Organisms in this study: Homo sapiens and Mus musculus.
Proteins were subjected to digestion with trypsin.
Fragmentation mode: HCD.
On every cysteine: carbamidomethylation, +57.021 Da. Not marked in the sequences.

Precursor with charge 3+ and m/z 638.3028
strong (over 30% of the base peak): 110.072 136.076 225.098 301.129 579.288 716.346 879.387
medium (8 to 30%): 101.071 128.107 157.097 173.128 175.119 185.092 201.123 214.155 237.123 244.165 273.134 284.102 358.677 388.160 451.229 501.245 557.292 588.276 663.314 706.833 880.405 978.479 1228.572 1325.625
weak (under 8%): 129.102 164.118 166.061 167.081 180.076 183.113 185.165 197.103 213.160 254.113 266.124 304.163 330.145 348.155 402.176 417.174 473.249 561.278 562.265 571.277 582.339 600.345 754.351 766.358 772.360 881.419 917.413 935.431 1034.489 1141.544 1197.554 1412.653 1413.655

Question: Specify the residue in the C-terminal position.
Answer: R, arginine.

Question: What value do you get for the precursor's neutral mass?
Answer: 1911.887 Da, which is the difference m/z − 1.00728 multiplied by 3.

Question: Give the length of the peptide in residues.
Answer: It has 15 residues.

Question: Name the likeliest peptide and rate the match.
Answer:
1. VTYHSPSYVYHQFER (prob. 99%)

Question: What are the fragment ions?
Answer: {"101.071": "Q immonium", "110.072": "H immonium", "136.076": "Y immonium", "157.097": "internal-SP-CO", "167.081": "internal-SP-H2O", "173.128": "a2", "175.119": "y1", "183.113": "b2-H2O", "185.092": "internal-SP", "197.103": "internal-HS-CO", "201.123": "b2", "225.098": "internal-HS", "266.124": "internal-HQ", "273.134": "internal-YH-CO", "301.129": "internal-YH", "304.163": "y2", "330.145": "internal-PSY-H2O", "348.155": "internal-PSY", "358.677": "y5^2+", "388.160": "internal-YHS", "402.176": "internal-TYH", "451.229": "y3", "473.249": "a4", "501.245": "b4", "561.278": "y4-H2O", "562.265": "y4-NH3", "571.277": "y8^2+", "579.288": "y4", "588.276": "b5", "663.314": "y10^2+", "706.833": "y11^2+", "716.346": "y5", "754.351": "b7-H2O", "766.358": "y12-H2O^2+", "772.360": "b7", "917.413": "b8-H2O", "935.431": "b8", "978.479": "y7", "1034.489": "b9", "1141.544": "y8", "1197.554": "b10", "1228.572": "y9", "1325.625": "y10", "1412.653": "y11", "1413.655": "y11 13C"}

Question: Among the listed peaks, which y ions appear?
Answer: y1, y2, y3, y4, y5, y7, y8, y9, y10 and y11.

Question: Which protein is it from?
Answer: Envelope glycoprotein (env, Q60589, Mus musculus), residues 450 to 464; the same sequence is also encoded elsewhere (other genes: 7).

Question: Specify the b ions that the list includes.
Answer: b2, b4, b5, b7, b8, b9 and b10.

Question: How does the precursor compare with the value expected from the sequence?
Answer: Error in ppm: -2.0 (calculated m/z 638.3041).